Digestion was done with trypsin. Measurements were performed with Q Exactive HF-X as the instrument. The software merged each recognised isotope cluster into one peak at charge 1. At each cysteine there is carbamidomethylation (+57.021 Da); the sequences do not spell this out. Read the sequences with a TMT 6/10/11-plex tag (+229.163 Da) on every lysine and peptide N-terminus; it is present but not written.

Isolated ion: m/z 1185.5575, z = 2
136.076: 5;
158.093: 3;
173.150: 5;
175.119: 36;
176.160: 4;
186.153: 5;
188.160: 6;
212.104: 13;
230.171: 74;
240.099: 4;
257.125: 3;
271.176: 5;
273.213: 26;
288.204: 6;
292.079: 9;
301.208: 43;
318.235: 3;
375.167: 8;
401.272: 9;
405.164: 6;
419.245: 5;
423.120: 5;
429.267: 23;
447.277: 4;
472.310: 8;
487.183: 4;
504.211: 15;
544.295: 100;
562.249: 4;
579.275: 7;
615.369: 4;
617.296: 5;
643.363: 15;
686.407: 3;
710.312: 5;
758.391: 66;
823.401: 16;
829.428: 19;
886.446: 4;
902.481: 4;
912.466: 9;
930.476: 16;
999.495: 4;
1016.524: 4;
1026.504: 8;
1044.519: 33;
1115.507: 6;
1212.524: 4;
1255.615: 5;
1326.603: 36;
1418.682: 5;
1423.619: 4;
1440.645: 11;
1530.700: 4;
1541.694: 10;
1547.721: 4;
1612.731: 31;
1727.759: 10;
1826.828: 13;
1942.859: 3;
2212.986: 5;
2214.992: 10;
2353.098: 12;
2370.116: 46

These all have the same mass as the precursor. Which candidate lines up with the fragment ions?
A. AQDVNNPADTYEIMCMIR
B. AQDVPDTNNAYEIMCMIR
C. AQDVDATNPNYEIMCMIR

C
b and y ion matches: 16 for A, 16 for B and 24 for C.

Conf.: 0.99
Peak annotations:
imm Y: 136.076
y_1-NH3: 158.093
y_1: 175.119
int. NP: 212.104
cleaved tag: 230.171
y_2-NH3: 271.176
a_1: 273.213
y_2: 288.204
int. MC: 292.079
b_1: 301.208
int. PNY: 375.167
a_2: 401.272
int. IMC: 405.164
y_3: 419.245
int. MCM: 423.120
b_2: 429.267
int. PNYE: 504.211
b_3: 544.295
y_4-NH3: 562.249
y_4: 579.275
a_4: 615.369
int. PNYEI: 617.296
b_4: 643.363
y_5: 710.312
b_5: 758.391
y_6: 823.401
b_6: 829.428
a_7: 902.481
b_7-H2O: 912.466
b_7: 930.476
a_8: 1016.524
b_8-H2O: 1026.504
b_8: 1044.519
y_8: 1115.507
y_9-NH3: 1212.524
b_10: 1255.615
y_10: 1326.603
b_11: 1418.682
y_11-NH3: 1423.619
y_11: 1440.645
b_12-NH3: 1530.700
y_12: 1541.694
b_12: 1547.721
y_13: 1612.731
y_14: 1727.759
y_15: 1826.828
parent: 2370.116